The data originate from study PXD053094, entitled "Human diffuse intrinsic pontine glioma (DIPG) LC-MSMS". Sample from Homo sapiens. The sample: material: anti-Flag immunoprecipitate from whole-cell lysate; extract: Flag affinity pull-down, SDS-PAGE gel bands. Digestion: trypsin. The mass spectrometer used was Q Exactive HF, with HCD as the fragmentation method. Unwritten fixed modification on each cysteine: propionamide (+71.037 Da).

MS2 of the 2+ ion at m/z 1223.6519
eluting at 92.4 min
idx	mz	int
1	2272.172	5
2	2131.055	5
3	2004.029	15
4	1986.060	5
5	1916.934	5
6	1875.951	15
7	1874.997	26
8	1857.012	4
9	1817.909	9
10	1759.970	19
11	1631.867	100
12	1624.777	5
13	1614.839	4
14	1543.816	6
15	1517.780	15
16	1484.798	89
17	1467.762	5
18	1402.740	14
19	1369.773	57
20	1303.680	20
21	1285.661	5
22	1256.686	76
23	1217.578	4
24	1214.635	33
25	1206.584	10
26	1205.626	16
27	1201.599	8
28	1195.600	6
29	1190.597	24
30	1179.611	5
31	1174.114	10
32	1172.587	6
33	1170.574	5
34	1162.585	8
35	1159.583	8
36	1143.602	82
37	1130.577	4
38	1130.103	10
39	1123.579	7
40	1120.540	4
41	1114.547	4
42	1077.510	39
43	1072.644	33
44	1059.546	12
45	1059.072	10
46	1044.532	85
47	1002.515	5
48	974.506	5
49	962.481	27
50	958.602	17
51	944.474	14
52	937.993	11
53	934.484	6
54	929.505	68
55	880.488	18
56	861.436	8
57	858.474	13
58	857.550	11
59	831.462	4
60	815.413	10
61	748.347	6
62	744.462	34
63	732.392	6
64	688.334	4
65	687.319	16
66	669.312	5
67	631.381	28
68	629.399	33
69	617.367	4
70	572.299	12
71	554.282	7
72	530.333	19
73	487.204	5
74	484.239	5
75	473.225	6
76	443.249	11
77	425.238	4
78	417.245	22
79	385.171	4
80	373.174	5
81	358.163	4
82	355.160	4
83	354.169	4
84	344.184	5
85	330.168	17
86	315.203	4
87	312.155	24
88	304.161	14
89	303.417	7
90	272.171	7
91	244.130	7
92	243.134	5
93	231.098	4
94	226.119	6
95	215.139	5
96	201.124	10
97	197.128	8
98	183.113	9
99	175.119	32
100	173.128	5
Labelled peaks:
* 175.119 = y1 +R
* 304.161 = y2 +E
* 417.245 = y3 +L
* 530.333 = y4 +I
* 629.399 = y5 +V
* 858.474 = y7 +ND
* 929.505 = y8 +A
* 1044.532 = y9 +D
* 1143.602 = y10 +V
* 1256.686 = y11 +L
* 1369.773 = y12 +L
* 1484.798 = y13 +D
* 1631.867 = y14 +F
* 1759.970 = y15 +K
* 880.488 = y15²⁺
* 1874.997 = y16 +D
* 937.993 = y16²⁺
* 2004.029 = y17 +E
* 1002.515 = y17²⁺
* 1059.072 = y18²⁺ +L
* 1123.579 = y19²⁺ +E
* 1174.114 = y20²⁺ +T
* 201.124 = b2 +VT
* 330.168 = b3 +E
* 443.249 = b4 +L
* 572.299 = b5 +E
* 687.319 = b6 +D
* 815.413 = b7 +K
* 962.481 = b8 +F
* 1077.510 = b9 +D
* 1190.597 = b10 +L
* 1303.680 = b11 +L
* 1402.740 = b12 +V
* 1517.780 = b13 +D
* 1817.909 = b16 +AND
* 1916.934 = b17 +V
* 2272.172 = b20 +ILE
* 1467.762 = y13-NH3
* 1614.839 = y14-NH3
* 1857.012 = y16-H2O
* 183.113 = b2-H2O
* 312.155 = b3-H2O
* 425.238 = b4-H2O
* 554.282 = b5-H2O
* 669.312 = b6-H2O
* 944.474 = b8-H2O
* 1172.587 = b10-H2O
* 1285.661 = b11-H2O
* 173.128 = a2
* 934.484 = a8
* 1214.635 = precursor-H2O²⁺
* 215.139 = int(EL-CO)
* 231.098 = int(TE)
* 243.134 = int(EL)
* 244.130 = int(DK)
* 344.184 = int(TEL)
* 355.160 = int(EDK-H2O)
* 358.163 = int(LED)
* 373.174 = int(EDK)
* 473.225 = int(TELE)
* 487.204 = int(ELED)
Top candidate: VTELEDKFDLLVDANDVILER (90%)
Modifications: none
Calculated mass: 2445.2639 Da
Mass error: +10.4 ppm
Share of listed intensity explained: 78%
Bonds covered: 19 of 20